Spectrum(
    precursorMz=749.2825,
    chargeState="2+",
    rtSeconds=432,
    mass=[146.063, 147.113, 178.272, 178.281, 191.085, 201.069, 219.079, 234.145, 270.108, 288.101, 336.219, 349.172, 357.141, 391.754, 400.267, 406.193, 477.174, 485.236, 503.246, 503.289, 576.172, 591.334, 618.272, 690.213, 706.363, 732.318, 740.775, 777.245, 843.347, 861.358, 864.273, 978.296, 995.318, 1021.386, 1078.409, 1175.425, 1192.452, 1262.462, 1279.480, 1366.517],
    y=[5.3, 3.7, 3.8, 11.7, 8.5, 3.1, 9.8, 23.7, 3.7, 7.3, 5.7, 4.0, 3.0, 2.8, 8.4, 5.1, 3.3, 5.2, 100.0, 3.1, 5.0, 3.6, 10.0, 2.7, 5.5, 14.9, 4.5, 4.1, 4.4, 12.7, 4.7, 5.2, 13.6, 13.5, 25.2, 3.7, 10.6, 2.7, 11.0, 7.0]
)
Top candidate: MSSNGC(+57.02)ENDPGDSK (confidence 99%)
Modified residues: carbamidomethylation on C6; Formula: C55H88N18O27S2; Calculated monoisotopic mass: 1496.5508 Da; Mass error: -0.2 ppm; Bond coverage: 13 of 13; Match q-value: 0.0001; Protein match: Rho GTPase-activating protein SYDE2 (SYDE2, Q5VT97); Order taken from the database: none
Peak assignments:
503.246  y5
1078.409  y10
234.145  y2
732.318  y7
995.318  b9
1021.386  y9
861.358  y8
1279.480  y12
1192.452  y11
618.272  y6
219.079  b2
191.085  a2
288.101  b3-H2O
1366.517  y13
485.236  y5-H2O
978.296  b9-NH3
406.193  y4
740.775  parent-NH3++
843.347  y8-H2O
349.172  y3
147.113  y1
270.108  int(DPG)
1175.425  y11-NH3
477.174  b5
201.069  b2-H2O
357.141  int(PGDS)
1262.462  y12-NH3

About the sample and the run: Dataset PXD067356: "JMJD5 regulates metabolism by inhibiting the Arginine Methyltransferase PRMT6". The study's record names Homo sapiens and Mus musculus. Experimental condition: genotype: JMJD5 wild type. Proteolysis: trypsin. For these measurements the instrument was Orbitrap Fusion Lumos and fragmentation was done by HCD.